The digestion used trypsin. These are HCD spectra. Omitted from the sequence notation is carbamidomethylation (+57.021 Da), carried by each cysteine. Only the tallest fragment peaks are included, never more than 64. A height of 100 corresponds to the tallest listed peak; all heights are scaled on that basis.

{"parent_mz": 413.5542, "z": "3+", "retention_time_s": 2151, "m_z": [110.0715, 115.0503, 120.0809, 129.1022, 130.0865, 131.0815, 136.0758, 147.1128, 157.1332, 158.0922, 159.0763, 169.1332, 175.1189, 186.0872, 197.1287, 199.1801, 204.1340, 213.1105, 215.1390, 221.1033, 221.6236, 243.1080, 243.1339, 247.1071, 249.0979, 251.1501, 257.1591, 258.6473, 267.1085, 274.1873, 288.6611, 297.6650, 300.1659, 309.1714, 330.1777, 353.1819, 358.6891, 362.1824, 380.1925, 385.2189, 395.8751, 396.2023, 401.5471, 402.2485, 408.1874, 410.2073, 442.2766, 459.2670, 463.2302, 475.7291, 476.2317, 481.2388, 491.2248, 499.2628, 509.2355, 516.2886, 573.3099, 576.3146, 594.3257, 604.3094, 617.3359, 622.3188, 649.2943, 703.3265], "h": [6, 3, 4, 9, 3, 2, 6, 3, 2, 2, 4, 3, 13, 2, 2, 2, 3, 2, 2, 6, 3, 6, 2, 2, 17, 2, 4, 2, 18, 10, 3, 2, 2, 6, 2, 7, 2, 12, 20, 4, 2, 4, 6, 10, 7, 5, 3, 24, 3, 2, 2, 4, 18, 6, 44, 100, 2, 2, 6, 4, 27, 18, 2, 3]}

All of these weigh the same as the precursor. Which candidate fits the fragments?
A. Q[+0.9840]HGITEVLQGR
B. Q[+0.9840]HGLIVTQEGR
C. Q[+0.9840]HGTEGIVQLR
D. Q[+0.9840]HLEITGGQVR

Candidate D: Q[+0.9840]HLEITGGQVR. b and y ions matched in the spectrum: 2 for A, 2 for B, 3 for C and 12 for D.

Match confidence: 99%
Fragment assignments:
175.1189 → y1 +R
274.1873 → y2 +V
402.2485 → y3 +Q
459.2670 → y4 +G
516.2886 → y5 +G
258.6473 → y5^2+
617.3359 → y6 +T
309.1714 → y6^2+
267.1085 → b2 +Q[+0.9840]H
380.1925 → b3 +L
509.2355 → b4 +E
622.3188 → b5 +I
158.0922 → y1-NH3
257.1591 → y2-NH3
385.2189 → y3-NH3
221.6236 → y4-NH3^2+
499.2628 → y5-NH3
300.1659 → y6-H2O^2+
249.0979 → b2-H2O
491.2248 → b4-H2O
604.3094 → b5-H2O
353.1819 → b6-H2O^2+
410.2073 → b8-H2O^2+
481.2388 → a4
594.3257 → a5
115.0503 → int GG
131.0815 → int TG-CO
159.0763 → int TG
186.0872 → int GQ
197.1287 → int IT-H2O
215.1390 → int IT
243.1080 → int GGQ
243.1339 → int LE
251.1501 → int HL
110.0715 → immonium H